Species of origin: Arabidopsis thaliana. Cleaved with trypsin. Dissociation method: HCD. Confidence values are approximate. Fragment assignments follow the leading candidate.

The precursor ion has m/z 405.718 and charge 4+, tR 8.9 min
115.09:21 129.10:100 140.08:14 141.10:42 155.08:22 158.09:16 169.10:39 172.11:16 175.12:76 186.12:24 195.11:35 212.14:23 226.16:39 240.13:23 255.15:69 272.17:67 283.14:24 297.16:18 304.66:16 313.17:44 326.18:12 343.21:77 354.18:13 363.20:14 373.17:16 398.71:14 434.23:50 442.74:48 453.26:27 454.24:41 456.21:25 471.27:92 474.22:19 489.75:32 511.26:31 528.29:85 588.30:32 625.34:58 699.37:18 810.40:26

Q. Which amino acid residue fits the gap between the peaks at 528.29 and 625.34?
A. The step is 97.05; proline (P) has residue mass 97.05 and matches it.

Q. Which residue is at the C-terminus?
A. Arginine, written R.

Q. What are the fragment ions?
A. y1 +R at 175.12, y2 +P at 272.17, y3 +A at 343.21, y3^2 at 172.11, y4 +Q at 471.27, y5 +G at 528.29, y6 +P at 625.34, y6^2 at 313.17, b3 +KED at 373.17, b4 +T at 474.22, b6 +PK at 699.37, b7^2 +P at 398.71, b8^2 +A at 434.23, y1-17 at 158.09, y2-17 at 255.15, y3-17 at 326.18, y4-18 at 453.26, y4-17 at 454.24, y5-17 at 511.26, y6-17^2 at 304.66, b2-18 at 240.13, b4-18 at 456.21, b9-17^2 at 489.75, internal PA-28 at 141.10, internal PG at 155.08, internal PA at 169.10, internal PK at 226.16, internal QPG at 283.14, internal PAQ at 297.16, internal AQPG at 354.18

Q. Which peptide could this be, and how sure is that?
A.
* KEDTPKPAQPGQAPR (confidence 99%)

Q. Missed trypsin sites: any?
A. The peptide has 1, after K1.

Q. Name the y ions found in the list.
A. y1, y2, y3, y4, y5 and y6.